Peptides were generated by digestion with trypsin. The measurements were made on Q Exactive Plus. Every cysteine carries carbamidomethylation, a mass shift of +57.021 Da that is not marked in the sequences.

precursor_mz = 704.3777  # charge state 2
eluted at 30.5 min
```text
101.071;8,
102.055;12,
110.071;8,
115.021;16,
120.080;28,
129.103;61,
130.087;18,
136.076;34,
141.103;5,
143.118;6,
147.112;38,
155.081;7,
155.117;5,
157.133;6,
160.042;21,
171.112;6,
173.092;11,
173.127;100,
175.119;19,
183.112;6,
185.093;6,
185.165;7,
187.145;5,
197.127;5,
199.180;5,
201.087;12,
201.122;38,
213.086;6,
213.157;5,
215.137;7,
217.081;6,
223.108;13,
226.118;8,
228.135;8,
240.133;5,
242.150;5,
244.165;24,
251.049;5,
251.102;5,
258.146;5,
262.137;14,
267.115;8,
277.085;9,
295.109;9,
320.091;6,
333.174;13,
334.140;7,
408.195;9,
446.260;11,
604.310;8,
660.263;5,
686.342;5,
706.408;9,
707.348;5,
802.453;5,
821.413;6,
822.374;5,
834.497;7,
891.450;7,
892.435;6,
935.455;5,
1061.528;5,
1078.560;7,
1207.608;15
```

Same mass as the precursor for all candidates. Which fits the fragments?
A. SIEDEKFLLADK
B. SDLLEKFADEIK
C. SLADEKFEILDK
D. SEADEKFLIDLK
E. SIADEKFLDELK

A

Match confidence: 0.99
What each peak is: 147.112 is y1, 262.137 is y2, 333.174 is y3, 446.260 is y4, 706.408 is y6, 834.497 is y7, 1078.560 is y9, 1207.608 is y10, 604.310 is y10^2+, 201.122 is b2, 129.103 is y1-H2O, 130.087 is y1-NH3, 1061.528 is y9-NH3, 183.112 is b2-H2O, 173.127 is a2, 102.055 is immonium E, 120.080 is immonium F